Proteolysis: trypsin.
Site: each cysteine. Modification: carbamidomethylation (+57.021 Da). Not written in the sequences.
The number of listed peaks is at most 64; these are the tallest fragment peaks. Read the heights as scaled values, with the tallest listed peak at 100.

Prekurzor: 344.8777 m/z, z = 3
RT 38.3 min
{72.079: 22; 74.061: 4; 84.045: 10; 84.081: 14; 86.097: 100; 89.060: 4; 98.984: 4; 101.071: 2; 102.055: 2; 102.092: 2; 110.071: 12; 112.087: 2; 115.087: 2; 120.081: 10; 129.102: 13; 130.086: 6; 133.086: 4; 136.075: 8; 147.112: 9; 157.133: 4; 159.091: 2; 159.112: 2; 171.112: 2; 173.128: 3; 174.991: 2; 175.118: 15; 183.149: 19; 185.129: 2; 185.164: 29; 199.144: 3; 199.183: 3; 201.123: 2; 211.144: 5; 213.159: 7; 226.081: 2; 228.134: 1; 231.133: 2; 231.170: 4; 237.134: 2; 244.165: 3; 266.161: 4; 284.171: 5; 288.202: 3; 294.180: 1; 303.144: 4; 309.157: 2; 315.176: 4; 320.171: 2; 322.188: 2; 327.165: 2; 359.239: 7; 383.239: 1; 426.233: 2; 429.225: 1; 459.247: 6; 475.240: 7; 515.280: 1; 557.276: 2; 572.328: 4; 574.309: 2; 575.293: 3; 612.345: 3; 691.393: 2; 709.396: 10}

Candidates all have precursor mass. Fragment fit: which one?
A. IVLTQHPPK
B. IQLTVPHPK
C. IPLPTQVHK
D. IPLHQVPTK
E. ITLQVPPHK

C, which is IPLPTQVHK. b and y ions with a match: 5 for A, 3 for B, 7 for C, 4 for D and 3 for E.

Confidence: secure
Interpreted peaks: {"86.097": "Imm-L/I", "72.079": "Imm-V", "183.149": "a2", "84.081": "Imm-K-NH3", "129.102": "y1-H2O", "110.071": "Imm-H", "84.045": "Imm-Q-NH3", "709.396": "y6", "147.112": "y1", "130.086": "y1-NH3", "284.171": "y2", "211.144": "b2", "74.061": "y1++", "266.161": "y2-H2O", "612.345": "y5", "327.165": "internal PTQ", "101.071": "Imm-Q", "426.233": "internal PTQV", "237.134": "internal VH", "691.393": "y6-H2O", "309.157": "internal PTQ-H2O", "383.239": "y3", "228.134": "internal QV"}